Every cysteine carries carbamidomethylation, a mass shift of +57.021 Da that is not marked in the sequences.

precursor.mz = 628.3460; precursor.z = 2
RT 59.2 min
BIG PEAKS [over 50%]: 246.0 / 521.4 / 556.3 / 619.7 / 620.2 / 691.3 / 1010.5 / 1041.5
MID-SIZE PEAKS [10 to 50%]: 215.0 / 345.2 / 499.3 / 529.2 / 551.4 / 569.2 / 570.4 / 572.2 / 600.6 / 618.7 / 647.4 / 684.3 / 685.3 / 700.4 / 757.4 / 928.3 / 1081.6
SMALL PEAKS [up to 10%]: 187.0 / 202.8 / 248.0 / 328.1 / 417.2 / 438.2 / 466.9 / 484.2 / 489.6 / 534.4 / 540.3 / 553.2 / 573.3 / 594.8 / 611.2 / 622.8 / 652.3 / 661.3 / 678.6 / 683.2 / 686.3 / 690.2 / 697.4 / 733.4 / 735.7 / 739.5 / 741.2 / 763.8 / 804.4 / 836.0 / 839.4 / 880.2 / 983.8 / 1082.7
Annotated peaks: 246.0: y2 +AR, 345.2: y3 +V, 499.3: y5 +PG, 556.3: y6 +G, 684.3: y7 +Q, 928.3: y9 +DE, 1041.5: y10 +I, 521.4: y10 2+, 215.0: b2 +TI, 572.2: b5 +IDE, 700.4: b6 +Q, 757.4: b7 +G, 1010.5: b10 +PGV, 1081.6: b11 +A, 683.2: b6-NH3, 739.5: b7-H2O, 187.0: a2, 328.1: b3 or y3-NH3, 619.7: prec-H2O 2+, 620.2: prec-NH3 2+, 1082.7: b11 isotope
Likeliest peptide: TIIDEQGPGVAR
Est. probability: 0.99
PTMs: none; Elemental formula: C53H90N16O19; Theoretical neutral mass: 1254.6568 Da; Precursor mass error: +16.4 ppm; Intensity explained: 63%; Bonds covered: 8 of 11; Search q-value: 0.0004; From protein: DUF1638 domain-containing protein (dsmv_1145, S7U589); Order not fixed by the main ion series: T1-I2, D4-E5, P8-G9

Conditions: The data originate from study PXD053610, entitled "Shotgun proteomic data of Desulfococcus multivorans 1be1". The analysed material came from Desulfococcus multivorans DSM 2059. Sample conditions: strain: 1be1 (DSM 2059); material: cells; extract: whole-cell lysate, tryptic digest (soluble proteins, shotgun). Digestion of the proteins employed trypsin. Measurements were performed with Bruker Daltonics amaZon series as the instrument. MS2 resolution: low (0.5 m/z tolerance).